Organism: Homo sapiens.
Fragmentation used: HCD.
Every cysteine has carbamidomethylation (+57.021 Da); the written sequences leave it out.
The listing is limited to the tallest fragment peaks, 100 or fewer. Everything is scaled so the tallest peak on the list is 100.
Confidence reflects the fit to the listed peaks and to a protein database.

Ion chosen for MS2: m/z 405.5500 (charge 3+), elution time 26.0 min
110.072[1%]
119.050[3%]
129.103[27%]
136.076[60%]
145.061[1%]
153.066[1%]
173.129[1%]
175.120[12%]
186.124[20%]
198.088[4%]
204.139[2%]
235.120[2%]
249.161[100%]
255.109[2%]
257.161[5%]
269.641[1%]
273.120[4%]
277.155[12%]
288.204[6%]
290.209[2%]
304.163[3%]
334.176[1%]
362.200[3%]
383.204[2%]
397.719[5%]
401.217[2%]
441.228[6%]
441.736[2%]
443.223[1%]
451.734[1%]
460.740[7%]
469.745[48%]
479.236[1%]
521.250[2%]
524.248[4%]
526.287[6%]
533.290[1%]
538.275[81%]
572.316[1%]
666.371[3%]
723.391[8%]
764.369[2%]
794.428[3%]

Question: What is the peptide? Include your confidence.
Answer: YIGSAGKPHER
Est. probability: 98%

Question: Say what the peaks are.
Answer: 110.072: imm H, 136.076: imm Y, 145.061: internal-GS, 175.120: y1, 186.124: internal-GK, 235.120: internal-PH, 249.161: a2, 257.161: internal-AGK, 269.641: y4^2, 273.120: internal-GSAG, 277.155: b2, 304.163: y2, 334.176: b3, 362.200: y6^2, 397.719: y7^2, 460.740: y9-H2O^2, 469.745: y9^2, 521.250: y4-NH3, 526.287: y10^2, 538.275: y4, 666.371: y5, 723.391: y6, 794.428: y7

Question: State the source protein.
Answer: Probable ATP-dependent RNA helicase DDX23 (DDX23, Q9BUQ8), residues 628 to 638.